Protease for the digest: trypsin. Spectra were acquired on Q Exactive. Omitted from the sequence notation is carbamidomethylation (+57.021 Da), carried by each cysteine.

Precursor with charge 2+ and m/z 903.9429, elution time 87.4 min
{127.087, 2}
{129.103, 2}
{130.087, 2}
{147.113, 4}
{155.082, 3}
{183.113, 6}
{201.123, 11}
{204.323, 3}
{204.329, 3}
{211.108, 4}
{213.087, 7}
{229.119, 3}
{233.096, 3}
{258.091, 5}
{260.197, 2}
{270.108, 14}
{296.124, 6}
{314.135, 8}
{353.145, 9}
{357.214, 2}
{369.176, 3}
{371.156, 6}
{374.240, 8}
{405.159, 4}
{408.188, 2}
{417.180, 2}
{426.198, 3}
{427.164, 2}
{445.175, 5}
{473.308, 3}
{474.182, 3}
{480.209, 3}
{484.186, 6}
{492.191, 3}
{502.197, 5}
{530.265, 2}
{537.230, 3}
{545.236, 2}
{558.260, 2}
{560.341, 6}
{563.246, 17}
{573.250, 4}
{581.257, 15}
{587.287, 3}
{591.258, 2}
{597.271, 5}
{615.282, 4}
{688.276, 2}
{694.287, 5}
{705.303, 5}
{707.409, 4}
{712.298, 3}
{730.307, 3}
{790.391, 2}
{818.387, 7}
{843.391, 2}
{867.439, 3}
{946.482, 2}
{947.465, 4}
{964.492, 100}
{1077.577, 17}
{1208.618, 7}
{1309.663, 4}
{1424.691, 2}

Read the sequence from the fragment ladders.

Neutral mass 1805.871 Da (precursor m/z 903.9429, 2+).

y-ion series, C-terminus onward, starting at 19.018 (water plus a proton):
y1 147.113: +128.095 = K
y2 260.197: +113.084 = L/I
y3 374.240: +114.043 = N
y4 473.308: +99.068 = V
y5 560.341: +87.033 = S
y6 707.409: +147.068 = F
y7 867.439: +160.030 = C(+57.02)
y8 964.492: +97.053 = P
y9 1077.577: +113.085 = L/I
y10 1208.618: +131.041 = M
y11 1309.663: +101.045 = T
y12 1424.691: +115.028 = D
Interval from the last y ion to the full peptide (MH+): 382.19 = residues not identified by this step

b ions: N-terminus first, starting mass one proton (1.007):
b2 229.119: +228.112 = possibly D + L/I, or E + V, or M + P (order not shown)
b ion 730.307: +501.188 = residues not identified by this step
b ion 843.391: +113.084 = L/I

Across the two ladders, b 229.119 to the complement of y 1424.691: 154.08 = possibly G + P (order not shown)

Together the steps give [228.112 Da][154.08 Da]DTMLPCFSVNLK, with each open stretch written as its mass. L is written for L/I.

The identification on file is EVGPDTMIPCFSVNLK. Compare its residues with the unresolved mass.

EV accounts for the 228.112 gap (calc. 228.111).
GP accounts for the 154.08 gap (calc. 154.074).
The whole peptide comes to 1805.869 Da, against 1805.871 measured.

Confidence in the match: firm
Peaks accounted for:
  127.087 internal GP-CO
  129.103 y1-H2O
  130.087 y1-NH3
  147.113 y1
  155.082 internal GP
  201.123 a2
  211.108 b2-H2O
  213.087 internal PD
  229.119 b2
  233.096 internal TM
  258.091 internal PC
  260.197 y2
  270.108 internal GPD
  296.124 internal PDT-H2O
  314.135 internal PDT
  357.214 y3-NH3
  369.176 internal VGPD
  371.156 internal GPDT
  374.240 y3
  405.159 internal PCF
  445.175 internal PDTM
  473.308 y4
  480.209 b5-H2O
  492.191 internal PCFS
  558.260 internal PDTMI
  560.341 y5
  581.257 b6-H2O
  591.258 internal PCFSV
  705.303 internal PCFSVN
  707.409 y6
  712.298 b7-H2O
  730.307 b7
  843.391 b8
  867.439 y7
  946.482 y8-H2O
  947.465 y8-NH3
  964.492 y8
  1077.577 y9
  1208.618 y10
  1309.663 y11
  1424.691 y12